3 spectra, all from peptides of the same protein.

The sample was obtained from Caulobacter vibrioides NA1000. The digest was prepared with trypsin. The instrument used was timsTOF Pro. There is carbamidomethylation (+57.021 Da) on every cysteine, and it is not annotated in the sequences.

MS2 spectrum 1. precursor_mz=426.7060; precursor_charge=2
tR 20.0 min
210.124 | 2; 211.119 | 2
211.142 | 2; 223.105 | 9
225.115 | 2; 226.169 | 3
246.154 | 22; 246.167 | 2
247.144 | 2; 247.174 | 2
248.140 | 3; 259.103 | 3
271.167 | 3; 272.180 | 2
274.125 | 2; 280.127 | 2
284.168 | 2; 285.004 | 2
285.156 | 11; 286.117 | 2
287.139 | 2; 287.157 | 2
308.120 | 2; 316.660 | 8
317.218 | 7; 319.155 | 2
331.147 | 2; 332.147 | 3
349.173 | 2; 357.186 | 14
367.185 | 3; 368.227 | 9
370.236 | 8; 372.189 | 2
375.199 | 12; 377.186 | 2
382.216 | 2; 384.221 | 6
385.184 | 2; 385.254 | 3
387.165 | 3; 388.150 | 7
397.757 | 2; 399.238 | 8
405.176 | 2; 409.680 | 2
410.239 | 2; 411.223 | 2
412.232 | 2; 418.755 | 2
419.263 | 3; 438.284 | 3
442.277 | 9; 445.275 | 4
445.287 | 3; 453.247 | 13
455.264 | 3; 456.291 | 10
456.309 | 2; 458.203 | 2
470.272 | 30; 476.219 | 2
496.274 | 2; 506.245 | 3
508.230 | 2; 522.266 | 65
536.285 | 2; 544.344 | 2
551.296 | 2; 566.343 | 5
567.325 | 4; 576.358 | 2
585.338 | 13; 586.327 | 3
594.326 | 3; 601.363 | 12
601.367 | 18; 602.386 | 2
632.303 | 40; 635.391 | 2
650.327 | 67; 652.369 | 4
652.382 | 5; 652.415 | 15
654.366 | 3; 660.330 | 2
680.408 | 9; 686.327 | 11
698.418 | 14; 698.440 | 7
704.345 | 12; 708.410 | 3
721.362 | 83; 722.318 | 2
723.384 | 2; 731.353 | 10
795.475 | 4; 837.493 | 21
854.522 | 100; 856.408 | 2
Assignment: MAQFEAR
Conf.: almost certain, 99%
Fragment ions:
y2: 246.15
y3: 375.20
y4: 522.27
y5: 650.33
y6: 721.36
b3: 331.15
y3-H2O: 357.19
y5-H2O++: 316.66
y6-NH3: 704.35
int QFE-H2O: 387.17
int QFE: 405.18

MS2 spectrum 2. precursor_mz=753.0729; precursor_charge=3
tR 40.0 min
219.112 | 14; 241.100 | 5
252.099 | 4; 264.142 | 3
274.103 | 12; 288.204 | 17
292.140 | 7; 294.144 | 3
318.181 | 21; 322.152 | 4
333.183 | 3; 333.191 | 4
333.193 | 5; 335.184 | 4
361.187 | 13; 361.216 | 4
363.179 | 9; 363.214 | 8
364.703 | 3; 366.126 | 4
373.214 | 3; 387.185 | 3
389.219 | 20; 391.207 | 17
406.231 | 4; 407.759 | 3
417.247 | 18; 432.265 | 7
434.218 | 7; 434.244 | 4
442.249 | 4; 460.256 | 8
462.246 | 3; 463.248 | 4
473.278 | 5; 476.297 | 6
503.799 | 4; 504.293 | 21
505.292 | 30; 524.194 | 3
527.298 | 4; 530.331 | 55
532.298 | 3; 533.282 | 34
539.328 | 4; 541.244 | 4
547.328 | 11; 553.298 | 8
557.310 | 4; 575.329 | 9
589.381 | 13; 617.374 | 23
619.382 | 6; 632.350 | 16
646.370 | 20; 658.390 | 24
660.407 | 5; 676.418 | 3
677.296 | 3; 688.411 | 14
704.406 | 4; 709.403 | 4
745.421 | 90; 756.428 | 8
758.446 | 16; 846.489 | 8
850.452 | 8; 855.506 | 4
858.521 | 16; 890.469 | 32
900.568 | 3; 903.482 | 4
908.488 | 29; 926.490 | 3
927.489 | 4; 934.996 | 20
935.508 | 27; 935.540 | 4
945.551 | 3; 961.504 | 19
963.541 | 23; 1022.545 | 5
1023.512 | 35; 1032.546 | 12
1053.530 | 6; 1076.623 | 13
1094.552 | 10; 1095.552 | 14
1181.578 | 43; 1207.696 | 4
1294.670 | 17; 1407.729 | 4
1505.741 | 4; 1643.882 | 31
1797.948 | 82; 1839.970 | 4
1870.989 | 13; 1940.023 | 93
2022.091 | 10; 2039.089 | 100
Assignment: AFVAAPGHVLISADYSQIELR
Conf.: almost certain, 99%
Fragment ions:
y2: 288.20
y3: 417.25
y4: 530.33
y5: 658.39
y6: 745.42
y6++: 373.21
y7: 908.49
y8: 1023.51
y9: 1094.55
y10: 1181.58
y11: 1294.67
y12: 1407.73
y14: 1643.88
y16: 1797.95
y17++: 935.00
y18: 1940.02
y19: 2039.09
b2: 219.11
b3: 318.18
b4: 389.22
b5: 460.26
b6: 557.31
b9: 850.45
b10: 963.54
b11: 1076.62
y6-NH3++: 364.70
y7-H2O: 890.47
y17-NH3++: 926.49
y18-H2O++: 961.50
y19-NH3: 2022.09
b5-H2O: 442.25
int SAD: 274.10
int PGH: 292.14
int APGH: 363.18
int ISAD: 387.19
int PGHV: 391.21
int PGHVL: 504.29
int PGHVLI: 617.37

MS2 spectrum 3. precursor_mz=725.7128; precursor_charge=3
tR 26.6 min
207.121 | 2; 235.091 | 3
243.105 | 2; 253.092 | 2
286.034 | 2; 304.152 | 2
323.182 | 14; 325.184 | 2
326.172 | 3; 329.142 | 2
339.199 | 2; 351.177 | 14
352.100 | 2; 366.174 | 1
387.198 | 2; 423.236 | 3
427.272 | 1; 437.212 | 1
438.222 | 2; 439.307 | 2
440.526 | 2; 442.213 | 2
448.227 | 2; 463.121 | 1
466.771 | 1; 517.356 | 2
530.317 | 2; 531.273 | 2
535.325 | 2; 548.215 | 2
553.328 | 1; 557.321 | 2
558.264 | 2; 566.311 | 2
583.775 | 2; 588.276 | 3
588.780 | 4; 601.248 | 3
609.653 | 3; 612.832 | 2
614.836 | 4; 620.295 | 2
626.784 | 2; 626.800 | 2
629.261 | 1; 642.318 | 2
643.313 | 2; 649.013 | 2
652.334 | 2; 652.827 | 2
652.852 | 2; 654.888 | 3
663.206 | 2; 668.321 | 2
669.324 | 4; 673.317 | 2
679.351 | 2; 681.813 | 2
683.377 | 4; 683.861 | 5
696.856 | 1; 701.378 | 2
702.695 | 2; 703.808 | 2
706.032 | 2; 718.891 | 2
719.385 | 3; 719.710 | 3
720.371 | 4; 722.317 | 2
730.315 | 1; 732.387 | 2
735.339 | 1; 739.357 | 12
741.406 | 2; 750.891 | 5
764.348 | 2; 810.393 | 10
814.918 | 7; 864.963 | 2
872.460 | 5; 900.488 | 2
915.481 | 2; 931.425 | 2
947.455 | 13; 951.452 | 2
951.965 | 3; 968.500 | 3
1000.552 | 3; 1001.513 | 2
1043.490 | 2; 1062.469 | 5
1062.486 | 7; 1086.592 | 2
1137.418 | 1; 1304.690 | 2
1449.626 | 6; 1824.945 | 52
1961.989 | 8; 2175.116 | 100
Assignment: AAAHPVEPVKIDHAAYACVR
Conf.: almost certain, 99%
Fragment ions:
y5: 668.32
y6: 739.36
y7: 810.39
y8: 947.46
y9: 1062.49
y10++: 588.28
y11++: 652.33
y14++: 814.92
y16: 1824.95
y17: 1961.99
b4: 351.18
b5: 448.23
b8++: 387.20
b9: 872.46
b10: 1000.55
b11++: 557.32
b12++: 614.84
b13++: 683.38
b14++: 718.89
b18++: 951.45
y6-NH3: 722.32
a4: 323.18
p-H2O+++: 719.71
p: 2175.12
int PVE: 326.17
int IDH: 366.17
int IDHA: 437.21

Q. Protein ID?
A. DNA polymerase I (polA, A0A0H3CCK5).

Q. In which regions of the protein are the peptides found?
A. AAAHPVEPVKIDHAAYACVR (339-358), MAQFEAR (594-600), AFVAAPGHVLISADYSQIELR (723-743).

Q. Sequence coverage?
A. 48 of the 963 residues, or 5%.